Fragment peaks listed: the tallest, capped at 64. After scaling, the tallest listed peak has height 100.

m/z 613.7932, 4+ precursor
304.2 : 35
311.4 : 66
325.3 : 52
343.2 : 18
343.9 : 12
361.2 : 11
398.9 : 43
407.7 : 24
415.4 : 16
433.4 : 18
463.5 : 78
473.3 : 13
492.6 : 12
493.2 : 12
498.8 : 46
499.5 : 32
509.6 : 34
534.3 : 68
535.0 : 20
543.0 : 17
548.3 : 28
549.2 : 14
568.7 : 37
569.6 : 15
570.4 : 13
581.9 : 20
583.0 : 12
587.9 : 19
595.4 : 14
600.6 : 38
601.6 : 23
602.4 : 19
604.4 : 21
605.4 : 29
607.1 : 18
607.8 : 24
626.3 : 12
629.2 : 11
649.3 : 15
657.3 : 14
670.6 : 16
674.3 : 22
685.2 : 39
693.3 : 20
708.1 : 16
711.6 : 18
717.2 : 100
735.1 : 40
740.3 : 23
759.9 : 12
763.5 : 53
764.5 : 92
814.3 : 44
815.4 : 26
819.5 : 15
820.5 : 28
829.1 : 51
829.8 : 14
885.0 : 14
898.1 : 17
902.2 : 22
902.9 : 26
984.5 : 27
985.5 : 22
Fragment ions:
- 304.2: y2
- 548.3: y4
- 685.2: y5
- 343.2: y5++
- 814.3: y6
- 407.7: y6++
- 984.5: y8
- 693.3: y11++
- 764.5: y13++
- 829.1: y14++
- 415.4: b2
- 649.3: b4
- 325.3: b4++
- 398.9: b5++
- 463.5: b6++
- 498.8: b7++
- 534.3: b8++
- 735.1: b11++
- 763.5: b12++
- 717.2: b17+++
- 549.2: y4 M+1
- 815.4: y6 M+1
Best match: [TMT6plex]-QGPHFEAAC[Carbamidomethyl]LQGLEHDEER
Certainty: 99%
Could also be: n/a
Modified residues: a TMT 6/10/11-plex tag on the N-terminus and carbamidomethylation on C9
Theoretical neutral mass: 2451.1440 Da
Error: -0.1 ppm
Bond coverage: 12 of 18
Source protein: CSD domain-containing protein (PAPYR_2055, A0ABQ8UVT6)
Species: Paratrimastix pyriformis
Observed mass: 2451.144 Da
Order not shown by the fragments: Q1-G2, P3-H4, C9-Q11, D16-E17, E18-R19

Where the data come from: The sample originates from Paratrimastix pyriformis. Sample details: material: cells; tmt channels: differential centrifugation subcellular fractions (LOPIT). Enzyme: trypsin. How were the spectra acquired? On Orbitrap Fusion, using CID. MS2 resolution: low (0.5 m/z tolerance).